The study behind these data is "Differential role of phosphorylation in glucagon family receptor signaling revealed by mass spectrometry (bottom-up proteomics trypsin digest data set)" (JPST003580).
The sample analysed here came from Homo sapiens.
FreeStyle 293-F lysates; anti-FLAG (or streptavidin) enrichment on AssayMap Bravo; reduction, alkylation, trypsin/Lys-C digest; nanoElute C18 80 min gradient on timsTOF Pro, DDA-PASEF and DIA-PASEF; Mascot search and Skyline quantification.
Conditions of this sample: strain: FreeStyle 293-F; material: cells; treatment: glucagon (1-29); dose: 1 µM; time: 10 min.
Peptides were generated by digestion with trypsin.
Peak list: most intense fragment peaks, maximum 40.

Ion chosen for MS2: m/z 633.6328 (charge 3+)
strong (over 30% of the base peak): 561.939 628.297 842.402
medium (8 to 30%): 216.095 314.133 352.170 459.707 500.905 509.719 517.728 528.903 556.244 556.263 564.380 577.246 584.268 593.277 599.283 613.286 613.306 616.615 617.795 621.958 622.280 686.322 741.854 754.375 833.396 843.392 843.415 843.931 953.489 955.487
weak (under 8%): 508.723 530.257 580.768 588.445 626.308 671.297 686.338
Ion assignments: 216.095 b2 | 314.133 int SPE | 508.723 b9-NH3++ | 617.795 y10++ | 686.322 y11++ | 741.854 y12-NH3++ | 833.396 y14-H2O++ | 842.402 y14++ | 953.489 y8
Top candidate: NTPSQHSH(cam)SIQHSPER
Match confidence: 25%
Alternative assignments: NTPSQHSHSIQH(cam)SPER 5%
Too few site-determining ions to place the modification firmly.
Measured neutral mass: 1897.877 Da